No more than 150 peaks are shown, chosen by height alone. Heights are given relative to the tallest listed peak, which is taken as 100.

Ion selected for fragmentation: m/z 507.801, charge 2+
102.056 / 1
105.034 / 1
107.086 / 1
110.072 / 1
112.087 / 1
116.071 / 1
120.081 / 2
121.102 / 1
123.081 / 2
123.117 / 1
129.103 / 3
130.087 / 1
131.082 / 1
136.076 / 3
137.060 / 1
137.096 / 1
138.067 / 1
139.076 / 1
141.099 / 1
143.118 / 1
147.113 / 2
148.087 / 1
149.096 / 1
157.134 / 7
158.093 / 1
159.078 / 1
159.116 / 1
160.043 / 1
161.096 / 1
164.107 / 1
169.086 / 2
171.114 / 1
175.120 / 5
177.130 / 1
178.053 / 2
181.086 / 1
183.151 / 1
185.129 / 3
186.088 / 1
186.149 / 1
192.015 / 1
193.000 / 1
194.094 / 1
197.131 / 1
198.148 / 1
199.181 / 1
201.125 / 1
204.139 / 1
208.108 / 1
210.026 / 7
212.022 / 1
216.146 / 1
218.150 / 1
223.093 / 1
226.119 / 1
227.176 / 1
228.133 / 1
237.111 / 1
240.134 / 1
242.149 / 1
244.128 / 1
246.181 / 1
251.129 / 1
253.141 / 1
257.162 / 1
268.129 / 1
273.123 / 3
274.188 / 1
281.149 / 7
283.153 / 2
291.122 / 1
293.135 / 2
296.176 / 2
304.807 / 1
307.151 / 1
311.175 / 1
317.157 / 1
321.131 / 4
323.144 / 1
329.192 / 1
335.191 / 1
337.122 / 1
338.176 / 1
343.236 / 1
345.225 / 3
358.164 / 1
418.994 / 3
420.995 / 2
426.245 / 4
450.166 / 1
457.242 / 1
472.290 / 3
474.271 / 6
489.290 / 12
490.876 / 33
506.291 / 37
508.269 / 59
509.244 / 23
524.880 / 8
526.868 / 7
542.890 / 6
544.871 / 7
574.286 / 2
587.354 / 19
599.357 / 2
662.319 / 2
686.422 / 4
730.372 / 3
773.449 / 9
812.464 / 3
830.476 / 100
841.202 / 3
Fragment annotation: 175.12 = y1 +R | 274.19 = y2 +V | 345.23 = y3 +A | 474.27 = y4 +E | 587.35 = y5 +L | 686.42 = y6 +V | 773.45 = y7 +S | 830.48 = y8 +G | 472.29 = y9²⁺ +L | 185.13 = b2 +AL | 242.15 = b3 +G | 158.09 = y1-NH3 | 257.16 = y2-NH3 | 457.24 = y4-NH3 | 812.46 = y8-H2O | 311.18 = b4-H2O | 157.13 = a2 | 143.12 = LG-CO internal | 171.11 = LG internal | 226.12 = GSV-H2O internal | 244.13 = GSV internal | 102.06 = imm(E) | 112.09 = imm(R-NH3)
Candidate: ALGSVLEAVR
Assignment confidence: high, 99%
Alternative assignments: none close
Mods: none; Chemical formula: C44H79N13O14; Protein match: Uncharacterized protein (CHLRE_05g242858v5, A0A2K3DSE3); Location: 2089-2098; Organism: Chlamydomonas reinhardtii; Precursor neutral mass: 1013.587 Da

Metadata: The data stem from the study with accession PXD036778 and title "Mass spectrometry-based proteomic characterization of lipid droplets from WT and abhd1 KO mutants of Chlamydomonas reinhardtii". Sample from Chlamydomonas reinhardtii. The sample: material: isolated lipid droplets; treatment: nitrogen starvation; genotype: abhd1-1 knockout. The protease here was trypsin. Source instrument: Q Exactive HF.